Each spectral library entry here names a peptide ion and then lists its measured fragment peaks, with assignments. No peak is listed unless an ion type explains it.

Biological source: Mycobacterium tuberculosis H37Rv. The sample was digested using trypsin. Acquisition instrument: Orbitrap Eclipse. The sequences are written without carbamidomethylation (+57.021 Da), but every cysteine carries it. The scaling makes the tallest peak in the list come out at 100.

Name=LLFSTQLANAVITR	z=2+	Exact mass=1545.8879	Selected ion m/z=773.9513
#m/z;intensité %;attribution
120.0806;46;F immonium
175.1189;23;y1
199.1802;61;a2
227.1754;54;b2
235.1076;11;int. FS
276.1665;15;y2
374.2433;13;b3
389.2515;21;y3
488.3201;14;y4
534.8106;8;y10-H2O^2
559.3588;14;y5
673.4003;52;y6
744.4383;100;y7
857.5220;79;y8
967.5783;10;y9-H2O
968.5617;14;y9-NH3
985.5810;58;y9
1086.6272;47;y10
1156.6326;8;y11-NH3
1173.6604;63;y11
1320.7311;37;y12
Reliability: 99%

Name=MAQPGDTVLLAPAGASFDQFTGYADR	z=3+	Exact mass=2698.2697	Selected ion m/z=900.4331
#m/z;intensité %;attribution
120.0807;42;F immonium
136.0756;32;Y immonium
169.0970;24;int. AP
175.1187;50;y1
226.1185;44;int. QP
297.1544;30;int. AQP
314.2079;29;int. TVL
331.1427;32;b3
361.1836;24;y3
581.2687;44;y5
583.3102;42;int. PGDTVL
682.3247;61;y6
801.8673;48;y15^2
829.3908;53;y7
913.4504;42;b9
957.4470;100;y8
1072.4708;72;y9
1097.5648;27;b11
1219.5536;38;y10
1306.5781;67;y11
1434.6487;24;y13
1602.7134;43;y15
Reliability: 99%

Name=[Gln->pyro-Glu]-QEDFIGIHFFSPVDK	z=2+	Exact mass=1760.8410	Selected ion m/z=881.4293
#m/z;intensité %;attribution
120.0809;86;F immonium
262.1406;63;y2
356.1091;44;b3
458.2631;56;y4
475.1841;70;a4
488.7483;30;y8^2
503.1795;73;b4
545.2920;53;y5
573.7988;30;y10^2
616.2687;31;b5
630.3427;26;y11^2
673.2831;53;b6
692.3624;37;y6
839.4280;54;y7
923.4333;45;b8
976.4905;92;y8
1146.5958;100;y10
1217.5608;38;b10
1304.6119;36;b11
Reliability: 99%

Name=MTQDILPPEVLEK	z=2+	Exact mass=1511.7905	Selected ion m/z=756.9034
#m/z;intensité %;attribution
129.1020;5;y1-H2O
205.1011;5;a2
244.0938;10;int. QD
343.1457;4;b3-H2O
345.1413;11;int. TQD
357.1780;6;int. QDI
389.2358;4;y3
423.2255;5;int. PPEV
476.1831;21;b4
536.3083;9;int. PPEVL
561.2723;9;a5
589.2682;7;b5
665.3513;8;int. PPEVLE
714.4032;6;y6
793.4418;4;y7-H2O
811.4585;100;y7
924.5438;32;y8
1037.6206;8;y9
1152.6499;11;y10
Reliability: 99%

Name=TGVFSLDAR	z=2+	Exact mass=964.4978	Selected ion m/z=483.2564
#m/z;intensité %;attribution
120.0810;17;F immonium
131.0814;9;a2
158.0924;3;y1-NH3
159.0763;22;b2
175.1191;15;y1
229.1292;4;y2-NH3
246.1566;64;y2
258.1458;12;b3
344.1565;3;y3-NH3
361.1846;7;y3
474.2664;9;y4
561.3005;52;y5
690.3605;5;y6-H2O
691.3486;4;y6-NH3
708.3683;100;y6
807.4360;12;y7
864.4571;9;y8
Reliability: 99%